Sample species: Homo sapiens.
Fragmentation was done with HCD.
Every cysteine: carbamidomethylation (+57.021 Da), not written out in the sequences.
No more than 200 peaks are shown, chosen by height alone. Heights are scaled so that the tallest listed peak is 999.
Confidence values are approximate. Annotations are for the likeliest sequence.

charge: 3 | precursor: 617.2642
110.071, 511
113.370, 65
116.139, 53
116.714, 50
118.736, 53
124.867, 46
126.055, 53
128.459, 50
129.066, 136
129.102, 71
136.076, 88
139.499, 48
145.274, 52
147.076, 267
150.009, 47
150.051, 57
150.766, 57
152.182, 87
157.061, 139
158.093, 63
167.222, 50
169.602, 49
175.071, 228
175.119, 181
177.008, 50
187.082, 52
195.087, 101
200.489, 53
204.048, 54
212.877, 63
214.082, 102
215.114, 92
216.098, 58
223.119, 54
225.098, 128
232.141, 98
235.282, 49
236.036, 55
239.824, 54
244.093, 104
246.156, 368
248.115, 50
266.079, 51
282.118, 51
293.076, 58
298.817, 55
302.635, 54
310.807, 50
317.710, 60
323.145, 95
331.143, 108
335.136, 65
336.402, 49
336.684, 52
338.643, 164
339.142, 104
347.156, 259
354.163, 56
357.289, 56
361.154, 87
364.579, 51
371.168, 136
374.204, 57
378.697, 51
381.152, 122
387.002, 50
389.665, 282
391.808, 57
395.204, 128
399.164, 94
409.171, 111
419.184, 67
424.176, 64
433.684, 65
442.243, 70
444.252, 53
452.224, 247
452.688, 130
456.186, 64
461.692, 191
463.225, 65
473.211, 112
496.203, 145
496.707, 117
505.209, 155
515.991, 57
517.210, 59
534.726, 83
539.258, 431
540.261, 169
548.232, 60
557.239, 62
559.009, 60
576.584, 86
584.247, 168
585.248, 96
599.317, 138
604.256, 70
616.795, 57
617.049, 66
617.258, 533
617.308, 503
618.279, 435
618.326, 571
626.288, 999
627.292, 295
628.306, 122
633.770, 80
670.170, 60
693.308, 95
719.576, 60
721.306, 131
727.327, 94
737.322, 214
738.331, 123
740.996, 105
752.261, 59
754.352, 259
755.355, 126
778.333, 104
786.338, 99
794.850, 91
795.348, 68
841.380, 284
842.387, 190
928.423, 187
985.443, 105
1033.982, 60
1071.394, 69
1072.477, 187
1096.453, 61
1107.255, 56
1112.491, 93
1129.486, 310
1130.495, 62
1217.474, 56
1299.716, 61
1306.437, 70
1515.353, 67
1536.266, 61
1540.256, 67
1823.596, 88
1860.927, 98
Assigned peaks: 175.119 y1 | 232.141 y2 | 395.204 y3 | 452.224 y4 | 539.258 y5 | 626.288 y6 | 754.352 y7 | 841.380 y8 | 928.423 y9 | 985.443 y10 | 1072.477 y11 | 1129.486 y12 | 633.770 y13(2+) | 794.850 y16(2+) | 175.071 b2 | 399.164 b4 | 456.186 b5 | 584.247 b6 | 721.306 b7 | 361.154 b7(2+) | 778.333 b8 | 389.665 b8(2+) | 461.692 b10(2+) | 505.209 b11(2+) | 1096.453 b12 | 158.093 y1-17 | 215.114 y2-17 | 737.322 y7-17 | 786.338 y16-17(2+) | 157.061 b2-18 | 244.093 b3-18 | 381.152 b4-18 | 424.176 b9-18(2+) | 452.688 b10-18(2+) | 496.203 b11-18(2+) | 147.076 a2 | 371.168 a4 | 693.308 a7 | 195.087 int(HG) | 216.098 int(SQ) | 225.098 int(SH) | 282.118 int(SHG) | 323.145 int(HGQ) | 339.142 int(HGSG) | 110.071 imm(H) | 136.076 imm(Y) | 496.707 b11-18(2+) 13C | 540.261 y5 13C | 585.248 b6 13C | 627.292 y6 13C | 738.331 y7-17 13C | 755.355 y7 13C | 795.348 y16(2+) 13C | 842.387 y8 13C | 1130.495 y12 13C
Assignment: SSSHGQHGSGSSQSSGYGR
Est. probability: 0.99
Mods: none
Monoisotopic mass: 1848.7735 Da
Protein's organism: Homo sapiens
Observed mass: 1848.771 Da
Stretches of unproven order: none